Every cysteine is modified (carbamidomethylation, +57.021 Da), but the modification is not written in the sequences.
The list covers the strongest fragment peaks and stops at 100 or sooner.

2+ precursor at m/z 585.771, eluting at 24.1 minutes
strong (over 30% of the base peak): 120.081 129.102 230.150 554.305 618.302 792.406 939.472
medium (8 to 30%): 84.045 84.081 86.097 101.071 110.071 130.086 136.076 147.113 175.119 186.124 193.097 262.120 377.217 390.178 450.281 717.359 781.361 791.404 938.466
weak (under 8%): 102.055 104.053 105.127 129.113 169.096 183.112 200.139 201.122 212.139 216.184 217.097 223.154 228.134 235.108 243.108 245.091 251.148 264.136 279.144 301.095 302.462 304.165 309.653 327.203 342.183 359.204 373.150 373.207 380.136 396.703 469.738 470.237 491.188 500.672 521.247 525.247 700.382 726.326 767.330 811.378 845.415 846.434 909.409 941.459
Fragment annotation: 175.119 = y1+ | 521.247 = y4+ | 618.302 = y5+ | 309.653 = y5++ | 781.361 = y6+ | 909.409 = y7+ | 262.120 = b2+ | 390.178 = b3+ | 554.305 = y5-CH4SO+ | 245.091 = b2-NH3+ | 373.150 = b3-NH3+ | 84.045 = immonium Q-NH3 | 101.071 = immonium Q | 104.053 = immonium M | 120.081 = immonium F | 129.113 = immonium R | 136.076 = immonium Y
Interpretation: FNQYPQAM(+15.99)R, 0.99
PTMs: oxidation on M8 | Formula: C51H75N15O15S | Monoisotopic mass: 1169.5288 Da | Bonds covered: 5 of 8 | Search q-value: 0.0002 | Protein match: 26S proteasome non-ATPase regulatory subunit 2 (100121377, A0A7M7GEY0) | Position in protein: 242-250 | Order not shown by the fragments: F1-N2, Q6-M8
Probable co-eluting peptide: TKFPEDFRK (2+, m/z 584.31): 147.113 = y1+ | 230.150 = b2+ | 377.217 = b3+ | 450.281 = y3+ | 791.404 = y6+ | 938.466 = y7+

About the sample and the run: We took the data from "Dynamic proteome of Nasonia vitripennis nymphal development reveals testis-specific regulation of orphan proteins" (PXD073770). The origin of the sample is Nasonia vitripennis. The digest was prepared with trypsin. Measured on Q Exactive HF.